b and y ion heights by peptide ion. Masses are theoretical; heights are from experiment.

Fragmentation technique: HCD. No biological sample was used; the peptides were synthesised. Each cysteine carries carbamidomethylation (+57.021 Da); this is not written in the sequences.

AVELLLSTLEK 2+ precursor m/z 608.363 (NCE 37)
147.113; 42 [y1]
171.113; 100 [b2]
276.155; 23 [y2]
300.155; 61 [b3]
389.239; 25 [y3]
413.239; 17 [b4]
490.287; 28 [y4]
577.319; 61 [y5]
690.403; 64 [y6]
803.487; 62 [y7]
916.571; 35 [y8]
1045.614; 20 [y9]

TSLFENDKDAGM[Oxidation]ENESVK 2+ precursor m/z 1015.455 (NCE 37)
147.113; 96 [y1]
189.087; 100 [b2]
246.181; 44 [y2]
302.171; 97 [b3]
333.213; 82 [y3]
449.239; 25 [b4]
462.256; 37 [y4]
576.299; 55 [y5]
578.282; 14 [b5]
612.282; 8 [y11^2+]
705.341; 33 [y6]
791.339; 7 [y14^2+]
807.352; 13 [b7]
852.377; 10 [y7]
909.398; 23 [y8]
942.402; 7 [b17^2+]
980.435; 25 [y9]
1050.474; 32 [b9]
1095.462; 22 [y10]
1121.511; 14 [b10]
1223.557; 12 [y11]
1338.584; 9 [y12]
1452.627; 12 [y13]

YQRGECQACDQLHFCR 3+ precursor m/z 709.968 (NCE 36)
175.119; 30 [y1]
310.142; 27 [y4^2+]
335.150; 33 [y2]
397.666; 13 [b6^2+]
482.218; 80 [y3]
619.277; 100 [y4]
634.294; 25 [b5]
732.361; 43 [y5]
794.325; 13 [b6]
860.420; 28 [y6]
922.384; 26 [b7]
975.447; 45 [y7]
993.421; 28 [b8]
1135.477; 27 [y8]
1206.514; 12 [y9]
1268.478; 35 [b10]

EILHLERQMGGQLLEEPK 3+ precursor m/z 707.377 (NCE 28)
147.113; 9 [y1]
243.134; 32 [b2]
244.166; 100 [y2]
373.208; 9 [y3]
446.256; 3 [b7^2+]
493.277; 20 [b4]
502.251; 8 [y4]
510.285; 11 [b8^2+]
575.805; 15 [b9^2+]
604.316; 2 [b10^2+]
606.361; 10 [b5]
615.335; 16 [y5]
632.827; 9 [b11^2+]
693.364; 17 [y12^2+]
696.856; 34 [b12^2+]
728.419; 9 [y6]
753.398; 33 [b13^2+]
757.885; 50 [y13^2+]
809.940; 12 [b14^2+]
814.427; 90 [y14^2+]
874.462; 31 [b15^2+]
882.957; 82 [y15^2+]
913.499; 7 [y8]
938.983; 42 [b16^2+]
939.499; 100 [y16^2+]
970.520; 15 [y9]
1101.561; 7 [y10]
1150.604; 3 [b9]

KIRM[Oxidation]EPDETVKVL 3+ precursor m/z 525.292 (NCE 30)
132.102; 100 [y1]
231.170; 41 [y2]
337.686; 13 [b5^2+]
359.265; 8 [y3]
386.213; 10 [b6^2+]
443.726; 29 [b7^2+]
508.247; 25 [b8^2+]
558.771; 31 [b9^2+]
608.306; 70 [b10^2+]
666.845; 8 [y11^2+]
672.353; 80 [b11^2+]
721.887; 33 [b12^2+]
723.387; 22 [y12^2+]
1215.604; 10 [b10]

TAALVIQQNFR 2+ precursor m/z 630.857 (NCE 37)
173.092; 68 [b2]
175.119; 12 [y1]
244.129; 94 [b3]
322.187; 6 [y2]
346.677; 1 [y5^2+]
357.213; 22 [b4]
403.219; 1 [y6^2+]
436.230; 8 [y3]
456.282; 5 [b5]
564.289; 17 [y4]
692.347; 45 [y5]
805.432; 100 [y6]
904.500; 72 [y7]
1017.584; 23 [y8]
1088.621; 19 [y9]

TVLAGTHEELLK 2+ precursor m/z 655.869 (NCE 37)
147.113; 23 [y1]
201.123; 100 [b2]
260.197; 12 [y2]
314.207; 18 [b3]
373.281; 5 [y3]
384.716; 8 [y6^2+]
435.240; 4 [y7^2+]
463.751; 8 [y8^2+]
499.269; 17 [y9^2+]
502.324; 11 [y4]
555.811; 10 [y10^2+]
631.366; 14 [y5]
680.373; 2 [b7]
768.425; 15 [y6]
809.415; 3 [b8]
869.473; 6 [y7]
926.494; 26 [y8]
938.458; 9 [b9]
997.531; 32 [y9]
1051.542; 5 [b10]
1110.615; 26 [y10]

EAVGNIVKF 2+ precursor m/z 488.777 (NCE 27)
166.086; 42 [y1]
201.087; 30 [b2]
294.181; 79 [y2]
300.155; 4 [b3]
339.203; 6 [y6^2+]
388.737; 17 [y7^2+]
393.250; 28 [y3]
471.220; 4 [b5]
506.334; 15 [y4]
584.304; 8 [b6]
620.377; 17 [y5]
677.398; 100 [y6]
776.466; 41 [y7]
811.467; 2 [b8]
847.504; 5 [y8]

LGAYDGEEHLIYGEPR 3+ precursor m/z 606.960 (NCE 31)
171.113; 94 [b2]
242.150; 30 [b3]
272.172; 56 [y2]
405.213; 19 [b4]
458.236; 19 [y4]
492.767; 10 [y8^2+]
557.288; 9 [y9^2+]
621.299; 36 [y5]
650.320; 46 [y11^2+]
707.833; 56 [y12^2+]
734.383; 28 [y6]
789.365; 46 [y13^2+]
824.884; 45 [y14^2+]
847.467; 21 [y7]
853.394; 100 [y15^2+]
972.406; 8 [b9]
984.526; 10 [y8]
1085.490; 7 [b10]
1113.569; 4 [y9]
1299.633; 4 [y11]

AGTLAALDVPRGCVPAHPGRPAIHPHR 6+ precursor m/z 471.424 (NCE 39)
129.066; 10 [b2]
175.119; 60 [y1]
205.119; 8 [y3^2+]
230.114; 11 [b3]
312.178; 8 [y2]
409.231; 23 [y3]
425.571; 4 [y11^3+]
449.250; 3 [y12^3+]
481.601; 5 [y13^3+]
520.797; 4 [y9^2+]
546.290; 7 [y4]
561.817; 3 [b12^2+]
569.323; 100 [y10^2+]
637.852; 12 [y11^2+]
666.355; 4 [b20^3+]
671.359; 7 [y18^3+]
673.371; 13 [y12^2+]
704.382; 12 [y19^3+]
713.383; 4 [b8]
721.897; 24 [y13^2+]
730.411; 3 [y6]
742.724; 12 [y20^3+]
780.419; 3 [y21^3+]
827.464; 15 [y7]
879.958; 5 [y16^2+]

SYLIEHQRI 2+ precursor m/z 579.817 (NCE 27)
251.103; 76 [b2]
277.164; 3 [y4^2+]
288.203; 7 [y2]
341.685; 4 [y5^2+]
364.187; 62 [b3]
398.227; 27 [y6^2+]
416.262; 16 [y3]
454.769; 65 [y7^2+]
477.271; 8 [b4]
514.270; 17 [b8^2+]
536.301; 12 [y8^2+]
553.320; 48 [y4]
606.313; 3 [b5]
682.363; 100 [y5]
743.372; 5 [b6]
795.447; 91 [y6]
908.531; 55 [y7]